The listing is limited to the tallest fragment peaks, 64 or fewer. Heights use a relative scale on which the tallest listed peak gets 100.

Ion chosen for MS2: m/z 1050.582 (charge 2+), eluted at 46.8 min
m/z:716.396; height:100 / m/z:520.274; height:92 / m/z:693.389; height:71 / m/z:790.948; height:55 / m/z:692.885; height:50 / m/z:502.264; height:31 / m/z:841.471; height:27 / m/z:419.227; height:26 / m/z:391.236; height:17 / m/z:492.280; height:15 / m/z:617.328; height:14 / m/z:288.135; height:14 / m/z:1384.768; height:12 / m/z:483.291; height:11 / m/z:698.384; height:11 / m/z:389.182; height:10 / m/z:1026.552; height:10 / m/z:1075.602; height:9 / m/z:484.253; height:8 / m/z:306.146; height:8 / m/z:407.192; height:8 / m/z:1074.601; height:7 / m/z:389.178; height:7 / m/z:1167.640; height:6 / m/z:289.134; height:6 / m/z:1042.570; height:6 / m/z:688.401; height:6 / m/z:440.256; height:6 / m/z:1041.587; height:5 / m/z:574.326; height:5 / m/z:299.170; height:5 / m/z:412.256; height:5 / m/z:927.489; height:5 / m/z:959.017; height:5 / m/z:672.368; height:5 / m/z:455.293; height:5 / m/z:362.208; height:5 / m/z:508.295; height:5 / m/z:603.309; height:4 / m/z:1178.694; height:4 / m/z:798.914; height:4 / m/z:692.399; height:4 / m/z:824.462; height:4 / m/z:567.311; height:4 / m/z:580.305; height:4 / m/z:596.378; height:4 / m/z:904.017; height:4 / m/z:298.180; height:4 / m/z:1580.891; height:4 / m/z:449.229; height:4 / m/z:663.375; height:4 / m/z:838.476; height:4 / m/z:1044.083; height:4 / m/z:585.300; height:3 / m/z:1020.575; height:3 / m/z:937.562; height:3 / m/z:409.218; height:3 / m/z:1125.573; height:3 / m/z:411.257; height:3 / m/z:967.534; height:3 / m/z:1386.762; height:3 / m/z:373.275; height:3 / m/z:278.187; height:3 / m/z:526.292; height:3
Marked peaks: b3-H2O (288.135); b3 (306.146); internal FIT (362.208); y3 (373.275); internal ITPV (411.257); b4 (419.227); a5 (492.280); b5-H2O (502.264); b5 (520.274); b6 (617.328); a7 (688.401); y14++ (692.885); y14++ isotope (693.389); b7-H2O (698.384); b7 (716.396); y16++ (790.948); y17++ (841.471); b10 (927.489); b11 (1026.552); y10 (1074.601); y10 isotope (1075.602); y14 (1384.768); y16 (1580.891)
Best hit: ASFITPVPGGVGPMTIAMLLK
Confidence: high, 90%
Theoretical neutral mass: 2099.1523 Da | Bond coverage: 8 of 20 | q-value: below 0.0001 | Observed mass: 2099.149 Da | Order not shown by the fragments: A1-F3, P8-G10, G12-M18, L19-K21

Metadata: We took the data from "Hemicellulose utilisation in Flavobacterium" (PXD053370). Species of origin: Flavobacterium sp. F52. Sample details: strain: DSM2064 (UW101); material: whole cells; medium: minimal A medium with xyloglucan. The digesting enzyme was trypsin. Recorded on Orbitrap Fusion.